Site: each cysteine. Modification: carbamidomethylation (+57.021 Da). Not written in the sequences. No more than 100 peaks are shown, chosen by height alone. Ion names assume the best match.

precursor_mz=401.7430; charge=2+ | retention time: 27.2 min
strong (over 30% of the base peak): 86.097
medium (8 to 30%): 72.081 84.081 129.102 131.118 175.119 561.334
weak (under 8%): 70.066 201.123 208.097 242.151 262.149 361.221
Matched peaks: y1+ 175.119; y2+ 262.149; y3+ 361.221; y5+ 561.334; b2+ 242.151; internal-TV 201.123; immonium V 72.081; immonium L/I 86.097
Ranked matches: {"LQTVVSR": "high, 98%"}
Modifications: none; Calculated mass: 801.4709 Da; Mass error: +0.7 ppm; Explained intensity: 79%; Backbone bonds with an ion: 4 of 6; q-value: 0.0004

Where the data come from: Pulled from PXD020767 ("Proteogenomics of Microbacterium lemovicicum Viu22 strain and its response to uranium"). The sample originates from Microbacterium sp. LEw-1055. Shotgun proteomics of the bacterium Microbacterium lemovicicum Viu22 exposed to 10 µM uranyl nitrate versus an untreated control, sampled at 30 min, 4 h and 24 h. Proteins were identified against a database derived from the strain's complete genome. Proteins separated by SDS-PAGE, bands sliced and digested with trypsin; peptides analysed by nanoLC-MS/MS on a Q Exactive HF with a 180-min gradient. Experimental condition: strain: Viu22. Proteolysis was carried out with trypsin. Acquired on Q Exactive HF.